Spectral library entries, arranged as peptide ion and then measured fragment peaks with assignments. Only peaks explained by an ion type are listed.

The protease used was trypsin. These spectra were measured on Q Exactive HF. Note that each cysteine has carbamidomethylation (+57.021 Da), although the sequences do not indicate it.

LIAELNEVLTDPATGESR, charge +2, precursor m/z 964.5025
175.119 39 y1
185.128 27 int IA
199.180 142 a2
201.087 80 int AE
227.175 147 b2
228.134 33 int LN
243.134 26 int EL
244.092 46 int NE
262.151 81 y2
298.212 74 b3
314.171 117 int IAE
339.166 21 int ELN-18
343.161 41 int NEV
357.176 47 int ELN
399.260 42 a4
427.254 114 b4
448.214 39 y4
486.220 22 int ELNE
549.261 33 y5
637.359 27 b6-17
699.339 33 y7-18
700.326 33 y7-17
717.351 999 y7
783.428 27 b7
832.378 75 y8
933.425 174 y9
1046.509 281 y10
1145.577 157 y11
1274.620 80 y12
1371.641 21 y13-17
1388.664 135 y13
1501.745 48 y14
1701.819 35 y16
Estimated confidence: 99%

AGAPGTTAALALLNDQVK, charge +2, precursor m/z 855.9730
129.102 295 y1-18
130.086 217 y1-17
147.113 363 y1
155.081 707 int PG
169.097 217 int AP
228.134 264 int LN
238.118 624 int PGT-18
256.129 683 int PGT
357.217 264 y3-17
374.243 207 y3
489.267 284 y4
499.249 338 int PGTTAA
603.307 537 y5
716.395 685 y6
829.478 617 y7
900.512 999 y8
1013.596 556 y9
1084.633 666 y10
1155.670 436 y11
1256.720 329 y12
Estimated confidence: 99%